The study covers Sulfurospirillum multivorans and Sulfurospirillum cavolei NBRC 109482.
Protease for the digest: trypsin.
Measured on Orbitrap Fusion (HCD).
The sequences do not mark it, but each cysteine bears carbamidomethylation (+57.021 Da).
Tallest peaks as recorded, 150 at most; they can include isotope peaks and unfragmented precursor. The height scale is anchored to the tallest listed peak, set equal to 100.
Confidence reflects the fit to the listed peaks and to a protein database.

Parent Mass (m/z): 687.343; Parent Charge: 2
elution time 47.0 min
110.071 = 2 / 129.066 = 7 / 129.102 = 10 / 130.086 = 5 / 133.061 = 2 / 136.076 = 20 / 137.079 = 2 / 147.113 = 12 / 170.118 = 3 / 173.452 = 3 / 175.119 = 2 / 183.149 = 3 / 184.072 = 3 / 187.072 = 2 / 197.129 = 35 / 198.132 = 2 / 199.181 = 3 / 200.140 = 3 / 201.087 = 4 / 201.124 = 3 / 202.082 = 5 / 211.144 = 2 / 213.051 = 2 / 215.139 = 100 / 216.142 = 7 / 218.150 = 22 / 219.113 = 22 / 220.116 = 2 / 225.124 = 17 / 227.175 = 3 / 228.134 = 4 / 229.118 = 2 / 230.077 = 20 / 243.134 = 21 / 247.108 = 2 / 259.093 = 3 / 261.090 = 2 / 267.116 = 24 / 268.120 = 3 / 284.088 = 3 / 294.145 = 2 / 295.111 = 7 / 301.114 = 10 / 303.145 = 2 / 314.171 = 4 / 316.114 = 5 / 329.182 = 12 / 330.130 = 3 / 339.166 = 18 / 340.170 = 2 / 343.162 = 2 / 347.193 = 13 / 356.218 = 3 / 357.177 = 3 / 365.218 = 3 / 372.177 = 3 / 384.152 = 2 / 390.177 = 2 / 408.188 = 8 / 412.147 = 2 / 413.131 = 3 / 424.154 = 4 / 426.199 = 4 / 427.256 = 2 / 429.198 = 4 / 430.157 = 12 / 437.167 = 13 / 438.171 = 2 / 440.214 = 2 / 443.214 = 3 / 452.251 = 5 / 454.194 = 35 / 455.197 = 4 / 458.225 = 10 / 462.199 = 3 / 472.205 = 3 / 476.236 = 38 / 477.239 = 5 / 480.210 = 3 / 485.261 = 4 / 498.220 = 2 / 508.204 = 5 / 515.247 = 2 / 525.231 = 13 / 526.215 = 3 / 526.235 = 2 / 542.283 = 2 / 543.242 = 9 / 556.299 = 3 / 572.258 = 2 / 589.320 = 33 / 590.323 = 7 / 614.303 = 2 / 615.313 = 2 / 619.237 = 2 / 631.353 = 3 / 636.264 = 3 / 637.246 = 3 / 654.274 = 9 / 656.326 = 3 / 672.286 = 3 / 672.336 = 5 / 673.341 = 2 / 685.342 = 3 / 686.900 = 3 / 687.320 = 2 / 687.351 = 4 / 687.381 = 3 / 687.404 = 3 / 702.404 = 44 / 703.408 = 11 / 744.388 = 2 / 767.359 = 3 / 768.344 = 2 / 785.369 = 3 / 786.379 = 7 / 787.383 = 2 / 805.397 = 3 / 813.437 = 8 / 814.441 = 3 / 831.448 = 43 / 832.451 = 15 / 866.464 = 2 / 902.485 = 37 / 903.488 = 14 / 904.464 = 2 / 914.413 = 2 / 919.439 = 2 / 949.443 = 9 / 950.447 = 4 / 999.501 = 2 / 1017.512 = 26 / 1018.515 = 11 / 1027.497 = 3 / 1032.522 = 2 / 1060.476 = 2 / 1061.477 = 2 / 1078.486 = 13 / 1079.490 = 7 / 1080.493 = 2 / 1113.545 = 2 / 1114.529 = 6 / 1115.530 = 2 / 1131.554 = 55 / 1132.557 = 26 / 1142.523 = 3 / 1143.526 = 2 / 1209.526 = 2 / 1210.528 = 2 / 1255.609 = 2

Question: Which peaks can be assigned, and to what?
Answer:
- y1, 147.113
- y2, 218.150
- y3, 347.193
- y4, 476.236
- y5, 589.320
- y6, 702.404
- y7, 831.448
- y8, 902.485
- y9, 1017.512
- y10, 1131.554
- b2, 243.134
- b3, 357.177
- b4, 472.205
- b5, 543.242
- b6, 672.286
- b7, 785.369
- b9, 1027.497
- y1-H2O, 129.102
- y1-NH3, 130.086
- y2-H2O, 200.140
- y2-NH3, 201.124
- y4-H2O, 458.225
- y7-H2O, 813.437
- y9-H2O, 999.501
- y10-H2O, 1113.545
- y10-NH3, 1114.529
- b2-H2O, 225.124
- b3-H2O, 339.166
- b4-H2O, 454.194
- b5-H2O, 525.231
- b5-NH3, 526.215
- b6-H2O, 654.274
- b7-H2O, 767.359
- b7-NH3, 768.344
- a2, 215.139
- a3, 329.182
- a5, 515.247
- DA internal, 187.072
- LI-CO internal, 199.181
- AE internal, 201.087
- ND-CO internal, 202.082
- LI internal, 227.175
- IN internal, 228.134
- ND internal, 230.077
- EE internal, 259.093
- NDA internal, 301.114
- AEL internal, 314.171
- DAE internal, 316.114
- EEA internal, 330.130
- IND internal, 343.162
- ELI internal, 356.218
- IEE internal, 372.177
- AELI internal, 427.256
- DAEL internal, 429.198
- NDAE internal, 430.157
- IEEA internal, 443.214
- ELIE internal, 485.261
- a2 iso1, 216.142
- b3-H2O iso1, 340.170
- b4-H2O iso1, 455.197
- y4 iso1, 477.239
- b5-H2O iso1, 526.235
- y5 iso1, 590.323
- y6 iso1, 703.408
- y7-H2O iso1, 814.441
- y7 iso1, 832.451
- y8 iso1, 903.488
- y9 iso1, 1018.515
- y10-NH3 iso1, 1115.530
- y10 iso1, 1132.557

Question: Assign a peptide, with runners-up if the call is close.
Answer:
- EINDAELIEEAK (99%)

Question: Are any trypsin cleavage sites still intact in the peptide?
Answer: No, none.

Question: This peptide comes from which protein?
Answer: Ribonucleotide reductase of class III (Anaerobic), large subunit (nrdD, A0AA86AIQ1, Sulfurospirillum multivorans), residues 298 to 309.

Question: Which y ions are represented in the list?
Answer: y1, y2, y3, y4, y5, y6, y7, y8, y9 and y10.